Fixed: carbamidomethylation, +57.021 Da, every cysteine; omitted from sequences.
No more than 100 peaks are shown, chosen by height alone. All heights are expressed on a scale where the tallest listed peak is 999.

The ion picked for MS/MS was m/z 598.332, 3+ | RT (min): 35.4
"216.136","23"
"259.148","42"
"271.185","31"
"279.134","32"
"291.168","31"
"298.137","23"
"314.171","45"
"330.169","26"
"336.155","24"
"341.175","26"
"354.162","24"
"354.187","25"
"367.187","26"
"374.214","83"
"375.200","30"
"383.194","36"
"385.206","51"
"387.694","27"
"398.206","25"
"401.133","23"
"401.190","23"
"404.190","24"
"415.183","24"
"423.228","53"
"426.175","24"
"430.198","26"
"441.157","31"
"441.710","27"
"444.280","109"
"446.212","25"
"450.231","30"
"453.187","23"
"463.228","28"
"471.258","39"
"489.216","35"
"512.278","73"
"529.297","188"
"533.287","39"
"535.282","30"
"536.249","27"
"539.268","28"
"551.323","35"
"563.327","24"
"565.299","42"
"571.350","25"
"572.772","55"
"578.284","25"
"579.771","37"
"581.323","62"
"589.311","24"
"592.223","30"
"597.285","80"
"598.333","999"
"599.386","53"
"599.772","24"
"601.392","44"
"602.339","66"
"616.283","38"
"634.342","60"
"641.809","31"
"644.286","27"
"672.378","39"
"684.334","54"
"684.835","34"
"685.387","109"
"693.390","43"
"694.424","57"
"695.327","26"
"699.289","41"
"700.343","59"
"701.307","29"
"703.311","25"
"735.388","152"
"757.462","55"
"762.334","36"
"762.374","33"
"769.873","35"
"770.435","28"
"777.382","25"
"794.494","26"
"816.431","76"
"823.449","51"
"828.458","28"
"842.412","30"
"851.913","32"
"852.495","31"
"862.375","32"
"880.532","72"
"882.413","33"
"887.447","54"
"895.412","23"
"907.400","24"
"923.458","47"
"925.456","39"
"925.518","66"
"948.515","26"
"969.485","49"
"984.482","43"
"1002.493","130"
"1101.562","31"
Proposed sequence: HTINVDLIAVVEGTQLA, tentative
Peaks accounted for: 314.171 y3-NH3, 471.258 y5-H2O, 565.299 b5, 598.333 prec^3, 672.378 b13-H2O^2, 700.343 y7-NH3, 816.431 y8

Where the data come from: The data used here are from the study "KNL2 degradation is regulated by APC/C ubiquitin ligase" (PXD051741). Species of origin: Arabidopsis thaliana. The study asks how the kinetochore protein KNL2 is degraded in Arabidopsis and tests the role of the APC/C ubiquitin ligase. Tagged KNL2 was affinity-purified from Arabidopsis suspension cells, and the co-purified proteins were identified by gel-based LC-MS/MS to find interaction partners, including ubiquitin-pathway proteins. Experimental condition: extract: IgG bead affinity purification, in-gel tryptic digest. Digested with trypsin. Measurements were performed with maXis as the instrument.